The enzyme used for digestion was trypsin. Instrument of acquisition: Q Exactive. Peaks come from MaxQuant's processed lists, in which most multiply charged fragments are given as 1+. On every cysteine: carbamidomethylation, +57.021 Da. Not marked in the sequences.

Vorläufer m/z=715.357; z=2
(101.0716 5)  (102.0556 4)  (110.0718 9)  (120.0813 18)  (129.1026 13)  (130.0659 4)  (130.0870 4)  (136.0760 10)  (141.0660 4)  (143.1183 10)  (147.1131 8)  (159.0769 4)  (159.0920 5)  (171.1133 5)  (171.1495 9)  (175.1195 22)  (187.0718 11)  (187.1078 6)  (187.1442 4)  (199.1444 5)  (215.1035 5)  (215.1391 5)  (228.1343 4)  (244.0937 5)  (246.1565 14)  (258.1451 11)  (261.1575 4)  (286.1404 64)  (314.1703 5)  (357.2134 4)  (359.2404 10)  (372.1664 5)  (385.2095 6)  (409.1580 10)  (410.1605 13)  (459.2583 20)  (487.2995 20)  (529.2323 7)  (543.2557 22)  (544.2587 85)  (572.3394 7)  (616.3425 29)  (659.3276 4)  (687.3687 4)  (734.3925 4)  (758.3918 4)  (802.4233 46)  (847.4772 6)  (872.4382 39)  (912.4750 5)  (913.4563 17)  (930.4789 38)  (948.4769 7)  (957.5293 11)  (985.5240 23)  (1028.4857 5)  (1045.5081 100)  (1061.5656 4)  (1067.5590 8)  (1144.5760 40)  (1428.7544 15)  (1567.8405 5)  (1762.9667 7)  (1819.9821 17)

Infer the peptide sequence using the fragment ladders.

At charge 2+, a precursor m/z of 715.357 gives a neutral mass of 1428.699 Da.

The y-ion series, read from the C-terminus, with a start of 19.018 (water plus a proton):
y1 175.1195: +156.1017 = R
y2 246.1565: +71.0370 = A
y3 359.2404: +113.0839 = L/I
y4 487.2995: +128.0591 = Q
y5 616.3425: +129.0430 = E
y6 802.4233: +186.0808 = W
y7 930.4789: +128.0556 = Q
y8 1045.5081: +115.0292 = D
y9 1144.5760: +99.0679 = V
Between the last y ion and the whole peptide (MH+): 285.13 = a gap that may be E + R, or V + W (this step gives no order)

b series from the N-terminal end, starting value H+ (1.007):
b(n) 187.0718: +186.0645 = a gap that may be W, or A + D, or E + G (this step gives no order)
b(n) 286.1404: +99.0686 = V
b(n) 385.2095: +99.0691 = V

Sequence with mass gaps: [186.0645]VVDQWEQLAR. I and L are not distinguished.

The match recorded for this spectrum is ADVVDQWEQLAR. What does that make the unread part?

186.0645 Da is AD, whose residues add up to 186.064.
Peptide mass: 1428.700 Da (calculated).

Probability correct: 99%
Annotated peaks: immonium Q 101.0716, immonium E 102.0556, a2 159.0769, immonium W 159.0920, internal-VV-CO 171.1495, y1 175.1195, b2 187.0718, internal-DV-CO 187.1078, internal-VV 199.1444, internal-DV 215.1035, internal-DQ 244.0937, y2 246.1565, a3 258.1451, b3 286.1404, internal-DVV 314.1703, a4 357.2134, y3 359.2404, b4 385.2095, y4 487.2995, y5 616.3425, y6 802.4233, y7-H2O 912.4750, y7-NH3 913.4563, y7 930.4789, y8-NH3 1028.4857, y8 1045.5081, y9 1144.5760